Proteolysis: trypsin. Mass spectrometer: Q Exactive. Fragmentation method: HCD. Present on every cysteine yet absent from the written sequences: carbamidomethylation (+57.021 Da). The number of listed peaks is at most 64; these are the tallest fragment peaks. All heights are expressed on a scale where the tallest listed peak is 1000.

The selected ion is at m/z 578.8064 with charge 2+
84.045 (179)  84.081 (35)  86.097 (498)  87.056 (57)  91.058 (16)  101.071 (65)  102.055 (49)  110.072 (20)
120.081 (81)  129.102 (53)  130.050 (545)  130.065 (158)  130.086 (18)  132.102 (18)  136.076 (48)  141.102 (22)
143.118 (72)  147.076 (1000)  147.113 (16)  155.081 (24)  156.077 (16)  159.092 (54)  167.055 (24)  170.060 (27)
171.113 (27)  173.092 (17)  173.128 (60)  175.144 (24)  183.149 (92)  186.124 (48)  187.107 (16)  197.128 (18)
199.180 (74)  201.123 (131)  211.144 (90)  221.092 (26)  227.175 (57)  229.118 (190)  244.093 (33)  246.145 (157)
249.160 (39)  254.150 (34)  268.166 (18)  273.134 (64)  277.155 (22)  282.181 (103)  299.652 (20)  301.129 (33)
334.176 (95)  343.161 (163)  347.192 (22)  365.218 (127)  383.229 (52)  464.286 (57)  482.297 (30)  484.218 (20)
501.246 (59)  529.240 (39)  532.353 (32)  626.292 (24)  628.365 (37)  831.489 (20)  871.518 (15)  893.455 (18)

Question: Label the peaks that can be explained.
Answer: 84.045 [immonium E-H2O]; 86.097 [immonium L/I]; 87.056 [immonium N]; 101.071 [immonium Q]; 102.055 [immonium E]; 130.050 [y1-NH3]; 147.076 [y1]; 155.081 [internal-AT-H2O]; 159.092 [immonium W]; 173.092 [internal-AT]; 183.149 [internal-PL-CO]; 201.123 [a2]; 211.144 [internal-PL]; 229.118 [b2]; 244.093 [internal-EN]; 246.145 [y2]; 273.134 [internal-NW-CO]; 282.181 [internal-PLA]; 301.129 [internal-NW]; 343.161 [b3]; 347.192 [y3]; 383.229 [internal-PLAT]; 482.297 [internal-PLATV]; 501.246 [a4]; 529.240 [b4]; 626.292 [b5]; 628.365 [y6]; 893.455 [b8-H2O]

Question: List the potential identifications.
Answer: VENWPLATVQ
Estimated probability: 99%

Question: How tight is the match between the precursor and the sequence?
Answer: Against the calculated m/z of 578.8035, the error is +5.0 ppm.

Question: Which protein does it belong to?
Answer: Extracellular solute-binding protein family 1 (Cst_c04690, L7VLV4, Thermoclostridium stercorarium), residues 222 to 231.

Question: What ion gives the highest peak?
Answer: It is y1 at m/z 147.076: the last residue (Q), charge 1+.

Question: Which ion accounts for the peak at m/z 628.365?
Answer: Assignment for m/z 628.365: y6, i.e. the last 6 residues (PLATVQ), charge 1+.